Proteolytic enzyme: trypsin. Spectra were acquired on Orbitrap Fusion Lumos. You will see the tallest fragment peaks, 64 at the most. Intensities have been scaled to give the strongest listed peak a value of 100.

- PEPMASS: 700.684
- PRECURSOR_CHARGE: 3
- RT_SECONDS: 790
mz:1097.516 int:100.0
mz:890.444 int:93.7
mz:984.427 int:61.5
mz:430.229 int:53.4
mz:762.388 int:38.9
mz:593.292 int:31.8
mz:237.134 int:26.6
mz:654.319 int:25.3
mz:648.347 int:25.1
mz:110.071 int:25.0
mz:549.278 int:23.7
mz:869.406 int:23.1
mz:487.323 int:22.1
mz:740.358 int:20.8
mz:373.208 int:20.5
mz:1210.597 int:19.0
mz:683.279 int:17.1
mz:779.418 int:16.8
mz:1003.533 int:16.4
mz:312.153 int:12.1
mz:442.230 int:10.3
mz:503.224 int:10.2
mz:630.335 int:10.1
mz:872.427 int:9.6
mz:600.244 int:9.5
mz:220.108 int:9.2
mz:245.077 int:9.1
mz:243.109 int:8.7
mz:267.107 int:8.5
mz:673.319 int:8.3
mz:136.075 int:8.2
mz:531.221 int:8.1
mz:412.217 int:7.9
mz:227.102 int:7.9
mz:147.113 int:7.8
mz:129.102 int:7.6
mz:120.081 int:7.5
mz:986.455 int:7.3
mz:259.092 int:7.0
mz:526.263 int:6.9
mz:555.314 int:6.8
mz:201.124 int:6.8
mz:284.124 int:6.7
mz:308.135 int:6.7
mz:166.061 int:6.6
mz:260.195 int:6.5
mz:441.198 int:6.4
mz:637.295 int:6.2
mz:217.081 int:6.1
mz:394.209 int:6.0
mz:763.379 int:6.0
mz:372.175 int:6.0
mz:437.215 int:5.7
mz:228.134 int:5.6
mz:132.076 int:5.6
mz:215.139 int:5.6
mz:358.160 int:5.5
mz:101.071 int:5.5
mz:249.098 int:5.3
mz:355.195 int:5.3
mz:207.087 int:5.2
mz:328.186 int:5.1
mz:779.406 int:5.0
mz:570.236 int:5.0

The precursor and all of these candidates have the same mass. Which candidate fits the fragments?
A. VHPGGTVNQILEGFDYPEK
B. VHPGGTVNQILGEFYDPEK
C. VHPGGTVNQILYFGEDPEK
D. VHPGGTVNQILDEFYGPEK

The answer is VHPGGTVNQILDEFYGPEK, option D. Per candidate, the matched b and y ions number 11 for A, 11 for B, 11 for C and 15 for D.

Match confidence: 99%
Interpreted peaks: immonium Q 101.071 | immonium H 110.071 | immonium F 120.081 | y1-18 129.102 | immonium Y 136.075 | y1 147.113 | int TV 201.124 | int DE-28 217.081 | int PE 227.102 | b2 237.134 | int NQ 243.109 | int DE 245.077 | int GPE 284.124 | y3-18 355.195 | int LDE 358.160 | y3 373.208 | y4-18 412.217 | y4 430.229 | b9-17^2 437.215 | int PGGTVN 526.263 | b6 549.278 | y5 593.292 | b7-18 630.335 | b7 648.347 | y6 740.358 | b8 762.388 | y7 869.406 | b9-18 872.427 | b9 890.444 | y8 984.427 | b10 1003.533 | y9 1097.516 | y10 1210.597